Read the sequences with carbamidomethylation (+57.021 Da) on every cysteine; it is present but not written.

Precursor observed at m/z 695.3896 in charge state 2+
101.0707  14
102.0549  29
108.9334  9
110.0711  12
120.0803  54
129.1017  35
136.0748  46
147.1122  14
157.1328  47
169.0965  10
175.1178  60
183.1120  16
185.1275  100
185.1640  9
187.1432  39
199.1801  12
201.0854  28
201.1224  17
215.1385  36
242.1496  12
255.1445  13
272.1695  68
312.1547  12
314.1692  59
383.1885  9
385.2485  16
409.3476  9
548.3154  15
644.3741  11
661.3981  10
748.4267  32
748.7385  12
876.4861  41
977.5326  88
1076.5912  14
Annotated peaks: 101.0707 -> imm Q; 102.0549 -> imm E; 136.0748 -> imm Y; 157.1328 -> a_2; 175.1178 -> y_1; 183.1120 -> internal VT-H2O; 185.1275 -> b_2; 201.0854 -> internal AE; 201.1224 -> internal VT; 255.1445 -> y_2-NH3; 272.1695 -> y_2; 314.1692 -> b_3; 385.2485 -> y_3; 548.3154 -> y_4; 644.3741 -> y_5-NH3; 661.3981 -> y_5; 748.4267 -> y_6; 876.4861 -> y_7; 977.5326 -> y_8; 1076.5912 -> y_9
Ranking:
* IAEVTQSIYIPR: 0.99
PTMs: none
Error: -1.2 ppm
Explained intensity: 72%
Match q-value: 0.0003
Observed mass: 1388.765 Da
Residues whose order the peaks leave open: I1-A2

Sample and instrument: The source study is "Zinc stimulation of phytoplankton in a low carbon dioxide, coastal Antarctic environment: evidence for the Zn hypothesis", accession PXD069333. Sample details: organism: marine phytoplankton community (marine metagenome); material: seawater particulate biomass on GFF filter; setting: coastal Antarctic surface ocean, shipboard incubation. Proteolysis was carried out with trypsin. The mass spectrometer used for acquisition was Orbitrap Fusion.